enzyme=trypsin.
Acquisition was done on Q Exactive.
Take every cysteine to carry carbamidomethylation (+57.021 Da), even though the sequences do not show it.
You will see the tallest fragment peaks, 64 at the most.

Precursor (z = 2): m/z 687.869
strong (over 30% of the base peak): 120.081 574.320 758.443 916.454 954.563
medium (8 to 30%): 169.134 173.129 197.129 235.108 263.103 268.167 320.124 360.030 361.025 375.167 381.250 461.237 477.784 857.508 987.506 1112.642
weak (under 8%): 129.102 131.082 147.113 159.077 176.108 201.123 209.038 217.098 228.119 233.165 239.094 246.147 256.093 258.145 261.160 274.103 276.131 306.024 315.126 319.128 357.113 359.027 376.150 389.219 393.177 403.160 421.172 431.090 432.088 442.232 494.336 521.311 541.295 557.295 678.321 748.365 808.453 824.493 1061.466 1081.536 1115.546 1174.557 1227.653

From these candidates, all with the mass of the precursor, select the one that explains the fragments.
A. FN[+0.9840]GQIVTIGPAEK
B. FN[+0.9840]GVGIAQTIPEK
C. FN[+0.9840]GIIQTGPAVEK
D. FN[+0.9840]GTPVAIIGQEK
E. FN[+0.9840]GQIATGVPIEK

FN[+0.9840]GTPVAIIGQEK, option D.

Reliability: 0.99
Peak labels:
mz,ion
120.081,imm(F)
129.102,y1-H2O
131.082,int(GT-CO)
147.113,y1
159.077,int(GT)
169.134,int(PV-CO)
197.129,int(PV)
235.108,a2
256.093,int(N[+0.9840]GT-H2O)
258.145,y2-H2O
263.103,b2
268.167,int(PVA)
274.103,int(N[+0.9840]GT)
320.124,b3
381.250,int(PVAI)
393.177,a4
403.160,b4-H2O
421.172,b4
461.237,y4
477.784,y9²⁺
494.336,int(PVAII)
557.295,y5-NH3
574.320,y5
758.443,y7
857.508,y8
954.563,y9
1112.642,y11
1227.653,y12